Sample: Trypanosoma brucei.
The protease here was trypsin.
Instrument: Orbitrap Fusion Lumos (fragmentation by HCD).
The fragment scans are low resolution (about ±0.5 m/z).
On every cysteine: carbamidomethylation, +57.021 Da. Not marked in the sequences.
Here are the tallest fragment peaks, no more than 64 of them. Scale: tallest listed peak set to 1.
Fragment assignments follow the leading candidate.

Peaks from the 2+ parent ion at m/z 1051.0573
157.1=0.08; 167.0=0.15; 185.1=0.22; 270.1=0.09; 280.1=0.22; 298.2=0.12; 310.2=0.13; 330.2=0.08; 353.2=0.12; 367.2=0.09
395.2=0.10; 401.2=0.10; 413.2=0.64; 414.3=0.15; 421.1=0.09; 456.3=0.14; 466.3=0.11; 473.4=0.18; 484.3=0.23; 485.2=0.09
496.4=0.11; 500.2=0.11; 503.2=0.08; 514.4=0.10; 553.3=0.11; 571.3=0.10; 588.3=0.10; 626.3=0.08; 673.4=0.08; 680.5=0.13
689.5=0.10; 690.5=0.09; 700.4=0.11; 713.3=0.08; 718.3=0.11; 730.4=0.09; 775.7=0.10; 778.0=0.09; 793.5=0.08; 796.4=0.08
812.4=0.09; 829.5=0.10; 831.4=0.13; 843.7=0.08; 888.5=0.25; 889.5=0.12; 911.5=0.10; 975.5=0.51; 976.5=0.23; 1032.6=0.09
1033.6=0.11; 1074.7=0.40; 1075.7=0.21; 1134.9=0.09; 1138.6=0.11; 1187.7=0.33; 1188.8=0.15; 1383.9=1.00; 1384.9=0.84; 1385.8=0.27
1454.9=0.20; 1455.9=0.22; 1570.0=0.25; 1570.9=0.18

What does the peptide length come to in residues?
A total of 20 residues.

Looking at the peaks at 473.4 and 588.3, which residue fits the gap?
Difference 114.9, in line with aspartate (D) (residue mass 115.0).

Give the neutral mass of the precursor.
Result 2100.100 Da; calc: (m/z − 1.00728) × 2.

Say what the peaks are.
473.4: y4
588.3: y5
831.4: y7
888.5: y8
975.5: y9
1074.7: y10
1187.7: y11
1383.9: y13
1454.9: y14
1570.0: y15
718.3: b7
456.3: y4-NH3
571.3: y5-NH3
401.2: b4-H2O
514.4: b5-H2O
700.4: b7-H2O
889.5: y8 isotope
976.5: y9 isotope
1075.7: y10 isotope
1188.8: y11 isotope
1384.9: y13 isotope
1455.9: y14 isotope
1570.9: y15 isotope

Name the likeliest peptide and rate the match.
FSPSLDAPVIVSGGWDNLVK
How sure: 0.99
Runners-up: nothing close